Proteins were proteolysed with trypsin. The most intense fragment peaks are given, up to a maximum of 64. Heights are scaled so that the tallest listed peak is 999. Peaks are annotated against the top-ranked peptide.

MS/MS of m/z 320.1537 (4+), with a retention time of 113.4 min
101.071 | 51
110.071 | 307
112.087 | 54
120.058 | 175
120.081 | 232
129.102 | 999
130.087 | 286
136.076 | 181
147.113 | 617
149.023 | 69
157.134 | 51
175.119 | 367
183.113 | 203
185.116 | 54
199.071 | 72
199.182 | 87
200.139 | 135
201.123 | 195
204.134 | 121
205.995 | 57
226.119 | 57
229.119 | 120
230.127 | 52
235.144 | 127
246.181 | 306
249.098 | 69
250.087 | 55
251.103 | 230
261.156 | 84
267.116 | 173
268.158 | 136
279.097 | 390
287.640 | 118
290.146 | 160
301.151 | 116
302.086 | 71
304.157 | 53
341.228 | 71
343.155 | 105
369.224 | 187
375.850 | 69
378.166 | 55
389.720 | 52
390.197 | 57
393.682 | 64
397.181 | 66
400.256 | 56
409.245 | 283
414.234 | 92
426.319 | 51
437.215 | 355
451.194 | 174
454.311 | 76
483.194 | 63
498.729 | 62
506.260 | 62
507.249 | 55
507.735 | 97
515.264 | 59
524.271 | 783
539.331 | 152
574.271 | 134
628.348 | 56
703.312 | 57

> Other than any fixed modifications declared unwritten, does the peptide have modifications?
Yes. What should be reported: oxidation on M5.

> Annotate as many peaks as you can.
175.119,y1 +R
290.146,y2 +D
437.215,y3 +F
574.271,y4 +H
287.640,y4 2+
703.312,y5 +E
483.194,y7 2+ +DM(+15.99)
200.139,b2 +AK
343.155,y5-H2O 2+
451.194,y7-CH4SO 2+
183.113,b2-NH3
110.071,imm H
112.087,imm R-NH3
120.081,imm F

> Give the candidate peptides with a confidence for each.
#1 AKLDM(+15.99)EHFDR: 99%

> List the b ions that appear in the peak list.
b2.

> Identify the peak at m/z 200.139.
m/z 200.139, ion b2, the first 2 residues (AK), charge 1+.